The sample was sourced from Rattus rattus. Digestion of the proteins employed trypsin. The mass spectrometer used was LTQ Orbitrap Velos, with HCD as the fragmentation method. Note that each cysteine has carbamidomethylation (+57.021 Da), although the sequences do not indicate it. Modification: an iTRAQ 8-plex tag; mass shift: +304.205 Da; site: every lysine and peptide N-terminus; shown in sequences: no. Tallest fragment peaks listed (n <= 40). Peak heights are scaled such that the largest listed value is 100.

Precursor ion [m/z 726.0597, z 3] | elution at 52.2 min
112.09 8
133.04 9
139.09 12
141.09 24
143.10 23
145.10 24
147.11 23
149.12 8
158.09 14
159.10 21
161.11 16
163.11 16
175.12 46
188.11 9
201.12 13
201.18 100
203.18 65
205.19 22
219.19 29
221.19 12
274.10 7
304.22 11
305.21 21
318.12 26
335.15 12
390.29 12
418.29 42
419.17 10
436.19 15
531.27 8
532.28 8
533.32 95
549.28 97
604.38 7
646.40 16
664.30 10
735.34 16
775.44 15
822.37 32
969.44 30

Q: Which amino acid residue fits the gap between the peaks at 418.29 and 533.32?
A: They sit 115.03 apart, and that matches aspartate (D) (residue mass 115.03).

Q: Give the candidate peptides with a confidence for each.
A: IDIEKFSADLTCR - probable

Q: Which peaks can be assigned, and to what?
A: imm R-NH3 112.09, imm C(cam) 133.04, y(1)-NH3+ 158.09, y(1)+ 175.12, int SAD 274.10, tag ion 305.21, y(2)-NH3+ 318.12, y(2)+ 335.15, a(1)+ 390.29, b(1)+ 418.29, y(3)-NH3+ 419.17, y(3)+ 436.19, y(4)-H2O+ 531.27, b(2)+ 533.32, y(4)+ 549.28, b(5)++ 604.38, b(3)+ 646.40, y(5)+ 664.30, y(6)+ 735.34, b(4)+ 775.44, y(7)+ 822.37, y(8)+ 969.44

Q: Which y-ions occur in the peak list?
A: y1, y2, y3, y4, y5, y6, y7 and y8.

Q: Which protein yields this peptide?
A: SPT6 homolog, histone chaperone and transcription elongation factor (Supt6h, F1LR36, Rattus norvegicus), residues 1270 to 1282; it is shared, with other genes numbering 1.

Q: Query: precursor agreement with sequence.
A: Taking 726.0679 as the calculated m/z, the error equals -11.3 ppm.

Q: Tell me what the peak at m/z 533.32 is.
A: It is b(2)+ at m/z 533.32: the first 2 residues (ID), charge 1+.